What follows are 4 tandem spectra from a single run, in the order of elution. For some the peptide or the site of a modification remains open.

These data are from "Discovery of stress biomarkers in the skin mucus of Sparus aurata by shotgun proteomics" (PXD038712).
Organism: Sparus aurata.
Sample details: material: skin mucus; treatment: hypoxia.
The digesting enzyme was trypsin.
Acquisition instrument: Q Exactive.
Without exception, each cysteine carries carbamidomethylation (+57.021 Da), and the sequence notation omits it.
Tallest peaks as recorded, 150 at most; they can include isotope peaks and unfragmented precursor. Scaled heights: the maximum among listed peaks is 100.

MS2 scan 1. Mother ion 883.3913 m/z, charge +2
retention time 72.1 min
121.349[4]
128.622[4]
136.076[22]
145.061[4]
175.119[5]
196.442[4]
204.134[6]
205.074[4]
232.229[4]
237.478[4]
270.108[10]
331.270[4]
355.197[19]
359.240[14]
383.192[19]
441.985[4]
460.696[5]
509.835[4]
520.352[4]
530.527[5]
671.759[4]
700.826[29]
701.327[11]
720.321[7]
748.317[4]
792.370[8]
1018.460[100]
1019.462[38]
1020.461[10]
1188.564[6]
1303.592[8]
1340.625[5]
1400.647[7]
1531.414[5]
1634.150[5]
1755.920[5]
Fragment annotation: y1 175.119 | y3 359.240 | y7 792.370 | y9 1018.460 | y11 1188.564 | y12 1303.592 | y13 1400.647 | y13²⁺ 700.826 | b7 748.317 | a7 720.321 | internal PN(+0.98)G 270.108 | internal PN(+0.98)GI 383.192 | imm. Y 136.076 | y13²⁺+i 701.327 | y9+i 1019.462 | y9+2i 1020.461
Top candidate: SDYPN(+0.98)GIPECGTDALR - 0.90
Elemental formula: C73H112N20O29S
Residues the ladder does not order: S1-Y3, G6-I7, P8-E9, C10-D13, A14-L15

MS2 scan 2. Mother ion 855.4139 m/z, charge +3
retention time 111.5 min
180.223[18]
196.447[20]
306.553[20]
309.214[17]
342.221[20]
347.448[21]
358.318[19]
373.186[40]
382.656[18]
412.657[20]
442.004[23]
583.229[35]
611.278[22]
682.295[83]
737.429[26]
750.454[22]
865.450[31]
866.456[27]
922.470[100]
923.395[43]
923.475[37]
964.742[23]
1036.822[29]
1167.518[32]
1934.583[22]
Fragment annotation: y9 865.450 | y10 922.470 | b5 583.229 | b6 682.295 | b9 923.395 | b11 1167.518 | internal PFQ 373.186 | y9+i 866.456 | y10+i 923.475
Top candidate: YN(-17.03)GQHVPGSPFQFTVGPLGEGGAHK - 0.25 or YNGQ(-17.03)HVPGSPFQFTVGPLGEGGAHK - 0.10
These differ only in where the modification sits.

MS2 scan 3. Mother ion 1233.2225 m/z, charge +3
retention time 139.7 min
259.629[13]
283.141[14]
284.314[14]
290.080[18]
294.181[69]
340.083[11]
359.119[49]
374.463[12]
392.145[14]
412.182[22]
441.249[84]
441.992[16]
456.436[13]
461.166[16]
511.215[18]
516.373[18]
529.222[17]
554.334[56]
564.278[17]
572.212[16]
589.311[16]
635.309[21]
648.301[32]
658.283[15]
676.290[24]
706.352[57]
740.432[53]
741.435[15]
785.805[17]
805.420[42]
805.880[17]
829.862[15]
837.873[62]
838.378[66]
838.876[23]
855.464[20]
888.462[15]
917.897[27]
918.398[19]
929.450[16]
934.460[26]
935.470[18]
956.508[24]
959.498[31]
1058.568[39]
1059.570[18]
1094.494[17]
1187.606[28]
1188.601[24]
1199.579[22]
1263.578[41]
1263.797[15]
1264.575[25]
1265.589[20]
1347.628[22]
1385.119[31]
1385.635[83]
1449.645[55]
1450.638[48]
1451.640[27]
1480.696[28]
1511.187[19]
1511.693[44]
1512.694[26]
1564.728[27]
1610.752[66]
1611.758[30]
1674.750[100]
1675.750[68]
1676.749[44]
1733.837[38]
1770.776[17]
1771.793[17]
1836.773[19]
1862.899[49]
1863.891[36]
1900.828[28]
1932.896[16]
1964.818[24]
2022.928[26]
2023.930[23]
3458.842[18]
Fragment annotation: y2 294.181 | y3 441.249 | y4 554.334 | y6 740.432 | y7 855.464 | y8 956.508 | y10 1263.578 | y12 1449.645 | y14 1674.750 | y14²⁺ 837.873 | y15²⁺ 917.897 | y27²⁺ 1511.187 | b5 529.222 | b6 676.290 | b9 929.450 | b17 1733.837 | b18 1862.899 | b19 2022.928 | y10-CH4SO 1199.579 | y12-CH4SO 1385.635 | y14-CH4SO 1610.752 | y14-CH4SO²⁺ 805.880 | y15-CH4SO 1770.776 | y19-NH3²⁺ 1094.494 | b5-H2O 511.215 | b6-H2O 658.283 | a6 648.301 | internal PQG 283.141 | internal EC 290.080 | internal QDD 359.119 | internal PQGE 412.182 | internal PTHLD 564.278 | internal PQGEC 572.212 | internal PGVPTH 589.311 | y6+i 741.435 | y14²⁺+i 838.378 | y14²⁺+2i 838.876 | y15²⁺+i 918.398 | y10+i 1264.575 | y10+2i 1265.589 | y12+i 1450.638 | y12+2i 1451.640 | y27²⁺+i 1511.693 | y14-CH4SO+i 1611.758 | y14+i 1675.750 | y14+2i 1676.749 | y15-CH4SO+i 1771.793 | b18+i 1863.891 | b19+i 2023.930
Top candidate: GIQDDFPGVPTHLDAAVECPQGECM(+15.99)TDSVLFFK picked at isotope +1 - 0.30

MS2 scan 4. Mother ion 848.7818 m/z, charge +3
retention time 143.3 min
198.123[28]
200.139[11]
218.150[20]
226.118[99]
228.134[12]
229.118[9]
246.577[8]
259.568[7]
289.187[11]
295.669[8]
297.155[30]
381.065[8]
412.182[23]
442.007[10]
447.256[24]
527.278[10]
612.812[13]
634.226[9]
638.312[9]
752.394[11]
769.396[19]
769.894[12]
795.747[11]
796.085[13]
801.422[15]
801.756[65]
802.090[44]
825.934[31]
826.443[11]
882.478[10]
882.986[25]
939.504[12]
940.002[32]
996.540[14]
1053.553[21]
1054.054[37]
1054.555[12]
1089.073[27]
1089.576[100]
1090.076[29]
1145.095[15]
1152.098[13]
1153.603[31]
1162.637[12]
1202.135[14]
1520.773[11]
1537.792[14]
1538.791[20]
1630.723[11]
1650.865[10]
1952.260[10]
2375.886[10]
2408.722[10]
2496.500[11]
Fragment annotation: y2 218.150 | y3 289.187 | y5 447.256 | y11²⁺ 612.812 | y14 1537.792 | y14²⁺ 769.396 | y15 1650.865 | y15²⁺ 825.934 | y16²⁺ 882.478 | y17²⁺ 939.504 | y19²⁺ 1053.553 | y20²⁺ 1089.073 | y22³⁺ 801.422 | y2-H2O 200.139 | internal APQ 297.155 | internal PQAD 412.182 | y14²⁺+i 769.894 | y19²⁺+i 1054.054 | y19²⁺+2i 1054.555 | y14+i 1538.791
Top candidate: AAPQADLNLILAEVRETYESAAAK - 0.90
Elemental formula: C111H182N30O38
Termini: one end was not made by the enzyme
Residues the ladder does not order: P3-Q4, D6-L7, L11-E13, V14-E19, S20-A21, A23-K24